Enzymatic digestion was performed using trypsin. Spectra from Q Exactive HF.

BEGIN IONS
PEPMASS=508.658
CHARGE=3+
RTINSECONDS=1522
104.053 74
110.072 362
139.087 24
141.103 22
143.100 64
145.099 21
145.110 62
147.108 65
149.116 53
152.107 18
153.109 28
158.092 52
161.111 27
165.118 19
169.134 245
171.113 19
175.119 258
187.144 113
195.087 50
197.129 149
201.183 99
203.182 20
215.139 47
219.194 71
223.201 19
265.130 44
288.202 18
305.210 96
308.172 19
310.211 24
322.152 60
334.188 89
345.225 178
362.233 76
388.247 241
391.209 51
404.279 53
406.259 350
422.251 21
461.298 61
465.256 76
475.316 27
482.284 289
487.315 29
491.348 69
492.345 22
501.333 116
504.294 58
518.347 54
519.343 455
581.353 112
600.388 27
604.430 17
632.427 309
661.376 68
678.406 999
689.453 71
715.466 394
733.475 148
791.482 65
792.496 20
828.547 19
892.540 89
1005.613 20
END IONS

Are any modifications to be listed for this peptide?
Yep: an iTRAQ 8-plex tag on the N-terminus.

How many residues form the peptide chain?
11 residues long.

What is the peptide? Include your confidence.
[+304.2054]-TILTIPVHGIR (firm)

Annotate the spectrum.
imm. H	110.07
y(1)-NH3	158.09
internal PV-CO	169.13
internal GI	171.11
y(1)	175.12
internal LT-CO	187.14
internal HG	195.09
internal PV	197.13
internal LT	215.14
y(2)	288.20
intact tag	305.21
internal HGI	308.17
internal IPV	310.21
internal PVH	334.19
y(3)	345.23
internal PVHG	391.21
b(1)	406.26
y(4)-NH3	465.26
y(4)	482.28
a(2)	491.35
b(2)-H2O	501.33
internal PVHGI	504.29
b(2)	519.34
y(5)	581.35
a(3)	604.43
b(3)	632.43
y(6)-NH3	661.38
y(6)	678.41
b(4)-H2O	715.47
b(4)	733.48
y(7)	791.48
b(5)-H2O	828.55
y(8)	892.54
y(9)	1005.61

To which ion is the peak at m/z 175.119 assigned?
m/z: 175.119 | Ion: y(1) | Description: the last residue (R), charge 1+